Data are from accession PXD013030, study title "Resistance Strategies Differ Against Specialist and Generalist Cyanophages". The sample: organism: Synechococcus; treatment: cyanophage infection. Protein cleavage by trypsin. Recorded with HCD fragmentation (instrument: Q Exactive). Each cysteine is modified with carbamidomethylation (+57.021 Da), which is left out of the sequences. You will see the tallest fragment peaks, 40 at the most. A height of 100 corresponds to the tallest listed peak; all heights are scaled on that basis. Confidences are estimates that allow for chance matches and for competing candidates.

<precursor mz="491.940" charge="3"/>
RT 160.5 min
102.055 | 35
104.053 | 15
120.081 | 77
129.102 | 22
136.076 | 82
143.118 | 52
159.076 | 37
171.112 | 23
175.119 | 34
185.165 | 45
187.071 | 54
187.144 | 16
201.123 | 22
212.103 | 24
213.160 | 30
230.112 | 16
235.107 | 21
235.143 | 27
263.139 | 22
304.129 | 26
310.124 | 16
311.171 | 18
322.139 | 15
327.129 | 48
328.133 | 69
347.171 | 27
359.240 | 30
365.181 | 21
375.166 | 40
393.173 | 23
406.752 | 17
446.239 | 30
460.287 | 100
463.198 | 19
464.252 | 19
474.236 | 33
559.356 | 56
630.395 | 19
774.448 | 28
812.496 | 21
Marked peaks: y1 +R (175.12), y3 +AI (359.24), y4 +T (460.29), y5 +V (559.36), y6 +A (630.40), y8 +GS (774.45), b2 +VL (213.16), a2 (185.17), imm(E) (102.06), imm(M) (104.05)
Proposed sequence: VLMGGLEGSAVTAIR (99%)
Modified residues: none; Formula: C63H112N18O20S; Explained intensity: 29%; Precursor neutral mass: 1472.798 Da